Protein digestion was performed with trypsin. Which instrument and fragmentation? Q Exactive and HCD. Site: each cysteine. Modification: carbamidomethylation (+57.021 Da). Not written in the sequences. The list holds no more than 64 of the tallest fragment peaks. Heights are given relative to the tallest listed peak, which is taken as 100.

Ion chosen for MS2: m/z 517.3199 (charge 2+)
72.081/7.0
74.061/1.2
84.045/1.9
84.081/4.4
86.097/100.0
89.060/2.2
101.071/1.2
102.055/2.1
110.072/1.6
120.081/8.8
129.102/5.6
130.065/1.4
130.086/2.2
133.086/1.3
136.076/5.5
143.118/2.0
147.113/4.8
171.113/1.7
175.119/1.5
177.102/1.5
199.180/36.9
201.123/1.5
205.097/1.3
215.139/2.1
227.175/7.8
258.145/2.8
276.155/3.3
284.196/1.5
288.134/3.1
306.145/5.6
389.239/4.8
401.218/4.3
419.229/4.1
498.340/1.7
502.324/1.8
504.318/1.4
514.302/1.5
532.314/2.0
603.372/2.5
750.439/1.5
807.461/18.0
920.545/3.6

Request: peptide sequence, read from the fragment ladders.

Neutral precursor mass: 1032.625 Da, from m/z 517.3199 at charge 2+.

y series read C-terminus first; origin at water plus a proton (19.018):
y1 147.113: +128.095 = K
y2 276.155: +129.042 = E
y3 389.239: +113.084 = L/I
y4 502.324: +113.085 = L/I
y5 603.372: +101.048 = T
y6 750.439: +147.067 = F
y7 807.461: +57.022 = G
y8 920.545: +113.084 = L/I
Gap between the last y ion and the whole peptide (MH+): 113.09 = L/I

With a proton (1.007) as the starting point, the b ladder from the N-terminus reads:
b2 227.175: +226.168 = maybe L/I + L/I
b3 284.196: +57.021 = G
b5 532.314: +248.118 = a gap (could be F + T, in either order)

The assignment is LLGFTILEK, and calculation gives its mass as 1032.622 Da. These steps cannot tell L from I.

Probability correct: 99%
Fragment assignments: {"86.097": "imm. L/I", "199.180": "a2", "807.461": "y7", "120.081": "imm. F", "227.175": "b2", "129.102": "y1-H2O", "306.145": "internal GFT", "147.113": "y1", "389.239": "y3", "84.081": "imm. K-NH3", "419.229": "internal LGFT", "920.545": "y8", "276.155": "y2", "288.134": "internal GFT-H2O", "258.145": "y2-H2O", "603.372": "y5", "130.086": "y1-NH3", "102.055": "imm. E", "215.139": "internal TI", "532.314": "b5", "143.118": "internal LG-CO", "84.045": "imm. E-H2O", "502.324": "y4", "171.113": "internal LG", "750.439": "y6", "284.196": "b3", "514.302": "b5-H2O", "177.102": "internal GF-CO", "504.318": "a5", "205.097": "internal GF", "74.061": "imm. T"}